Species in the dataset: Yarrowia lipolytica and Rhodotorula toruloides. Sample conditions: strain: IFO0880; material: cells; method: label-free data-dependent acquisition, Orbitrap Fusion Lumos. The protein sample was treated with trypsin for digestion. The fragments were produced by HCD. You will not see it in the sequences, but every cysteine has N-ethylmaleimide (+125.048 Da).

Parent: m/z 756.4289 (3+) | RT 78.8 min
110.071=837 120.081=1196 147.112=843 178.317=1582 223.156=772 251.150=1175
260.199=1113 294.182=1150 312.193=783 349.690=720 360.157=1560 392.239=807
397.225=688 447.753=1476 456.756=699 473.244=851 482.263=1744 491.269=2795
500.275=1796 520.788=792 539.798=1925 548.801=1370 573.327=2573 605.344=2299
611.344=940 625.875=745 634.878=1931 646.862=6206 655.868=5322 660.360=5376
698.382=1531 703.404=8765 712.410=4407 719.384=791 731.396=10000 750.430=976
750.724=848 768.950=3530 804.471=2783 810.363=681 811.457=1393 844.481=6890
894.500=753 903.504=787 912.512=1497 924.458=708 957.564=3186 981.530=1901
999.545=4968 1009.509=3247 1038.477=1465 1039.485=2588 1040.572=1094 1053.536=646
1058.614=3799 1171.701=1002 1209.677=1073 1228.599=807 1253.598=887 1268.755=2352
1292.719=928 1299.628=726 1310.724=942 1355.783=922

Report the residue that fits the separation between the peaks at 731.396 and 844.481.
The difference is 113.085, which corresponds to leucine or isoleucine (L/I), residue mass 113.084.

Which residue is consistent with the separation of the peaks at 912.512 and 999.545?
The separation is 87.033, consistent with serine (S) at residue mass 87.032.

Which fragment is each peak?
mz,ion
731.396,y7
703.404,b13-H2O^2
844.481,y8
646.862,b12-H2O^2
660.360,y6
655.868,b12^2
999.545,b9
712.410,b13^2
1058.614,y10
768.950,b14^2
957.564,y9
491.269,b9-H2O^2
804.471,b15^2
573.327,y5
1268.755,y12
605.344,b11^2
634.878,y12^2
539.798,b10-H2O^2
981.530,b9-H2O
500.275,b9^2
698.382,b6
912.512,b8
447.753,b8-H2O^2
811.457,b7
548.801,b10^2
120.081,b2-NH3^2
294.182,int PLT-H2O
260.199,y2
1209.677,b11
1171.701,y11
750.430,prec-H2O^3
1310.724,b12
611.344,b5
1292.719,b12-H2O
1355.783,y13
147.112,y1
110.071,immonium H
312.193,int PLT
894.500,b8-H2O
625.875,y12-H2O^2
349.690,b6^2
456.756,b8^2
397.225,b7-H2O^2

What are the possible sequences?
VRHFASITSPLTLLASPTDLK 99%

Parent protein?
Mitochondrial carrier protein, tricarboxylate/iron carrier (Rt10032_c06g3007, A0A511KF35, Rhodotorula toruloides), residues 36 to 56; it is shared, with other genes numbering 3.

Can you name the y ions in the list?
y1, y2, y5, y6, y7, y8, y9, y10, y11, y12 and y13.

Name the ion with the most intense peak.
m/z 731.396 is identified as y7, representing the last 7 residues (ASPTDLK), charge 1+.